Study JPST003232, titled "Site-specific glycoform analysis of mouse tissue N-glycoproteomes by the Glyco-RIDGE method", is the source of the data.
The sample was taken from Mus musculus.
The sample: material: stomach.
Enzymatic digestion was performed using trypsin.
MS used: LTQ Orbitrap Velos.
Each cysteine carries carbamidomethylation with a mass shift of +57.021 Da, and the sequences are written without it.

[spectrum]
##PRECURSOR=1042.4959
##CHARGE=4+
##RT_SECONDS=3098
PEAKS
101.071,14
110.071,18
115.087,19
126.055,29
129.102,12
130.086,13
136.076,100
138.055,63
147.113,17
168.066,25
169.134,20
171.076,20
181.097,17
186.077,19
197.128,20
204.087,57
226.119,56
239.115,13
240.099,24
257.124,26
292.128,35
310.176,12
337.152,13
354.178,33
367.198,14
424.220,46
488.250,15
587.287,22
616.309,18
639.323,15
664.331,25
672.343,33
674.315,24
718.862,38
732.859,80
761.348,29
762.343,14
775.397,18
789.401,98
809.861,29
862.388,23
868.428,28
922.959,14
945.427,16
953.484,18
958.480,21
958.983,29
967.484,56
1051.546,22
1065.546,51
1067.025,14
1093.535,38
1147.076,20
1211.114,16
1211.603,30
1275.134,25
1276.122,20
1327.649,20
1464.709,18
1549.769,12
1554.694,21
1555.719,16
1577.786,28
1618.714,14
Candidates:
- RPTEQQQPQPHHIPTSAPVYQQPQQQQM[Oxidation]TSSYGGYK | 0.98
Formula: C180H272N54O59S
Error: -2.9 ppm
Matched intensity: 68%
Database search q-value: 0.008
Source protein: LIM and SH3 domain protein 1 (Lasp1, Q61792)
Residues: 154-189
Neutral mass: 4165.954 Da
Order not shown by the fragments: R1-Q7, P8-Q9, P10-H11, P14-A17, P18-V19, P23-M28
Assigned peaks: Imm-Y at 136.076; b13^2 at 789.401; b12^2 at 732.859; b17^2 at 967.484; internal QP at 226.119; b19^2 at 1065.546; y4 at 424.220; b9 at 1093.535; internal YQ at 292.128; internal QQP at 354.178; y7 at 761.348; b17-H2O^2 M+1 at 958.983; y14^2 at 809.861; b7 at 868.428; b13 at 1577.786; internal QQ at 257.124; b11^2 at 664.331; b22^2 at 1275.134; y6 at 674.315; y8 at 862.388; y5 at 587.287; b17-H2O^2 at 958.480; internal PV-CO at 169.134; b11 at 1327.649; internal PV at 197.128; b20^2 at 1147.076; internal PVYQQ at 616.309; b12 at 1464.709; Imm-H at 110.071; y1 at 147.113; y9-CH4SO at 945.427; b21^2 at 1211.114; internal PVYQ at 488.250; b16-H2O^2 at 922.959; y3 at 367.198; Imm-Q at 101.071; y14 at 1618.714; y1-NH3 at 130.086; y1-H2O at 129.102; y2 at 310.176